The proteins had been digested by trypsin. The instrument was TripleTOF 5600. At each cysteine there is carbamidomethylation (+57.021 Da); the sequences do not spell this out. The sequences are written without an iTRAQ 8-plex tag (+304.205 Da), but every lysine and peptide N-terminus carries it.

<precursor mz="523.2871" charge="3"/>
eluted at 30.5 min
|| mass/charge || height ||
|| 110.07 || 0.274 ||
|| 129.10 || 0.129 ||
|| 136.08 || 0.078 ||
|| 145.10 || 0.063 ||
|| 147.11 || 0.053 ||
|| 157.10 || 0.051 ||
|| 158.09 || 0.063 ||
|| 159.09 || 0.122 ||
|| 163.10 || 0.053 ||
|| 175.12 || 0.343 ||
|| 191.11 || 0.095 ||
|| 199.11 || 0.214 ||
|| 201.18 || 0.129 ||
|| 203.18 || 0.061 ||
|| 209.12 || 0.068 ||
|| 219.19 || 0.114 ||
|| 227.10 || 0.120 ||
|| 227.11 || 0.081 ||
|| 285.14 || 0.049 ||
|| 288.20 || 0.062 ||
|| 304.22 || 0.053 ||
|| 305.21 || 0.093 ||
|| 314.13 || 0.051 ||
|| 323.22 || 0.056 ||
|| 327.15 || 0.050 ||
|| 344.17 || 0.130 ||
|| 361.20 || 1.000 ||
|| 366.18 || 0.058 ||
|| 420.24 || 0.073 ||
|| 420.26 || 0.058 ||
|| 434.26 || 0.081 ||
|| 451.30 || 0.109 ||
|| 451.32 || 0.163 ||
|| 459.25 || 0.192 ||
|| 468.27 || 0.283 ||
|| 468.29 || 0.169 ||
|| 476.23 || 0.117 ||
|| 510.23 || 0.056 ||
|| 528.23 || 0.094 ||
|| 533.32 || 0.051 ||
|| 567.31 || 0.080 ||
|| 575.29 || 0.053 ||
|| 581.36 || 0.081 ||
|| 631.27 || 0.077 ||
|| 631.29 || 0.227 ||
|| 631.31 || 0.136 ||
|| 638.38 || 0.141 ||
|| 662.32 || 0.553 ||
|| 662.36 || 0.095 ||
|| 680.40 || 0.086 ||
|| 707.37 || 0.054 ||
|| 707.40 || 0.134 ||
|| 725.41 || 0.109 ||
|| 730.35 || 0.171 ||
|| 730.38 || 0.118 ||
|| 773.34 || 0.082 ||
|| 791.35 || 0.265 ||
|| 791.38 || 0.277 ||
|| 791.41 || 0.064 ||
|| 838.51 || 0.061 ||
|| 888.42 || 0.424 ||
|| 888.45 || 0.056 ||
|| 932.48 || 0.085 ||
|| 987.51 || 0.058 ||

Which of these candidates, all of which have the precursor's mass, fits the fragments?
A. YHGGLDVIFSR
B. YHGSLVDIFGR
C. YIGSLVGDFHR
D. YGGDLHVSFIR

YIGSLVGDFHR, listed as C. How many b and y ions match? 3 for A, 3 for B, 10 for C and 3 for D.

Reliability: 0.99
Annotated peaks:
175.12,y1
459.25,y3
631.29,y5
730.38,y6
987.51,y9
468.27,b1
581.36,b2
638.38,b3
725.41,b4
838.51,b5
158.09,y1-NH3
707.40,b4-H2O
110.07,imm H
136.08,imm Y
305.21,whole tag